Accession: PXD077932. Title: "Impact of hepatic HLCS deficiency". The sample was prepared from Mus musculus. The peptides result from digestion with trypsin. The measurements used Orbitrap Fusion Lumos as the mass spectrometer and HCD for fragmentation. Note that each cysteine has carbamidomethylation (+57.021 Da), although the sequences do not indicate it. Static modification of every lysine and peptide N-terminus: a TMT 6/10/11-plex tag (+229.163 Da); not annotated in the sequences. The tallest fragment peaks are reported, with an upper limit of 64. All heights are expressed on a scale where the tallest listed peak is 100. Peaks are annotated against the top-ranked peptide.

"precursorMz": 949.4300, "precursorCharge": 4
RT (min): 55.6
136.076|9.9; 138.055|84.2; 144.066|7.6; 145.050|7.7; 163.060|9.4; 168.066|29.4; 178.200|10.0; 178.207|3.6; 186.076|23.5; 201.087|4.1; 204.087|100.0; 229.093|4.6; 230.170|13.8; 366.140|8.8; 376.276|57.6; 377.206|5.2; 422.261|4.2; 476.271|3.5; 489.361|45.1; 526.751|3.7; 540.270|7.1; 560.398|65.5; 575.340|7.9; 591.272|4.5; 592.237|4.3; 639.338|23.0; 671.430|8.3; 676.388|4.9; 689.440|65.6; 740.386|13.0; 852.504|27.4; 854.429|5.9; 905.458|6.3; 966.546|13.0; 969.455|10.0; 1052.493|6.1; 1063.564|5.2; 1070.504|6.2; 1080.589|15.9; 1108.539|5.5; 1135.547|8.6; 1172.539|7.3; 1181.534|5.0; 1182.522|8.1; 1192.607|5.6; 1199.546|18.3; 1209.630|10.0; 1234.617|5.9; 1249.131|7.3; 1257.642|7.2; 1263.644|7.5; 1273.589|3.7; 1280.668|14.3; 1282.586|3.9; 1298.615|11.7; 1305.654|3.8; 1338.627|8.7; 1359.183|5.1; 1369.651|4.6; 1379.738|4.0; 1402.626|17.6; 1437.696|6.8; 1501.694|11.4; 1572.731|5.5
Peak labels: nothing assigned
Rank 1: unidentified